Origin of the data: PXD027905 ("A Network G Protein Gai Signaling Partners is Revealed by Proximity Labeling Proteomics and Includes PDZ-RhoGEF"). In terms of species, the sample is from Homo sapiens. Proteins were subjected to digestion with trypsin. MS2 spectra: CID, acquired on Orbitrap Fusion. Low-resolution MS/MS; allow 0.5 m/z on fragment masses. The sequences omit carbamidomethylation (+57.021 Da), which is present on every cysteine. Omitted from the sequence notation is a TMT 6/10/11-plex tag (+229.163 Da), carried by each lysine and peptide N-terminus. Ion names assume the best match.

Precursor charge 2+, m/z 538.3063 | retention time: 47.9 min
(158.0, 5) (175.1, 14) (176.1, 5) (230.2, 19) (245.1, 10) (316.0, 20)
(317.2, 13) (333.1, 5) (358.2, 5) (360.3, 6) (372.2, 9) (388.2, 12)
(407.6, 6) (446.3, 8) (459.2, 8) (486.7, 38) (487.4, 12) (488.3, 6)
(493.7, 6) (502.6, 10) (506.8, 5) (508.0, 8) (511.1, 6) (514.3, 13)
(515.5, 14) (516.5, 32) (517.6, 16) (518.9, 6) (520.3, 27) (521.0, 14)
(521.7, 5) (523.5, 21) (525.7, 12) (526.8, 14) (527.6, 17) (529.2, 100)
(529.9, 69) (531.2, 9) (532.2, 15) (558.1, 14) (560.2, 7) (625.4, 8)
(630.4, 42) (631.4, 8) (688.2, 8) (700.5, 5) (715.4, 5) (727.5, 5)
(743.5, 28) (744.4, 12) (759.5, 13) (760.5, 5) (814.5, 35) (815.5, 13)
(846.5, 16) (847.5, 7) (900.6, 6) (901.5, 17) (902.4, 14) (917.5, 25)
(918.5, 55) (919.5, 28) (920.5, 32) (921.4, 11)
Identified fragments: y(1)-NH3 at 158.0, y(1) at 175.1, b(1) at 317.2, y(3) at 333.1, a(2) at 360.3, b(2) at 388.2, y(4) at 446.3, b(3) at 516.5, precursor-H2O^2+ at 529.2, b(4) at 630.4, b(4) M+1 at 631.4, a(5) at 715.4, b(5) at 743.5, b(5) M+1 at 744.4, y(7) at 759.5, y(7) M+1 at 760.5, b(6) at 814.5, b(6) M+1 at 815.5, b(7) at 901.5
Ranking:
- SAQNLASR 0.99
Chemical formula: C41[13C]4H79N14[15N]O15 | Monoisotopic mass: 1074.5985 Da | Precursor mass error: -0.4 ppm | Bond coverage: 7 of 7 | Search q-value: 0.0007 | Source protein: RecQ-like DNA helicase BLM (BLM, P54132) | Position in protein: 630-637 | Measured neutral mass: 1074.598 Da | Order taken from the database: none